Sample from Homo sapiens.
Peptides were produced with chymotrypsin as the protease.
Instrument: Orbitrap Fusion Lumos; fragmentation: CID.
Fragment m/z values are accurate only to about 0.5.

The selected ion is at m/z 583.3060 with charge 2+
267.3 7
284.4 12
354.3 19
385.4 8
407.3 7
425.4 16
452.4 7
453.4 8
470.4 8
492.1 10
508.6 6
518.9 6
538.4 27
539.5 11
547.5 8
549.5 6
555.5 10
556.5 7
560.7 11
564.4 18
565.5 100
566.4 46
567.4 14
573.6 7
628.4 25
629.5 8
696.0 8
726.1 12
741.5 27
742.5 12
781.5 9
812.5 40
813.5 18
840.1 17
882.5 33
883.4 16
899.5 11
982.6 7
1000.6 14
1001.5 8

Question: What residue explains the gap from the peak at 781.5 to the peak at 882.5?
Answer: The two peaks differ by 101.0; this matches threonine (T), residue mass 101.0.

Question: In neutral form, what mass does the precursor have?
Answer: It is 1164.597 Da, since (m/z − 1.00728) × 2 gives that value.

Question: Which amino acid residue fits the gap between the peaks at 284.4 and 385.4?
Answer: That is a gap of 101.0, so it matches threonine (T) (residue mass 101.0).

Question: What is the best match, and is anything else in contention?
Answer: ALVTGGEIASTF
Match probability: 99%

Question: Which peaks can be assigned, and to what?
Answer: b9 at 812.5; y9 at 882.5; b8 at 741.5; y5 at 538.4; b7 at 628.4; y3 at 354.3; b9 13C at 813.5; y9 13C at 883.4; y4 at 425.4; b11 at 1000.6; b8 13C at 742.5; b3 at 284.4; b10 at 899.5; y5 13C at 539.5; y8 at 781.5; b7 13C at 629.5; b4 at 385.4; b11 13C at 1001.5; b11-H2O at 982.6; y4-H2O at 407.3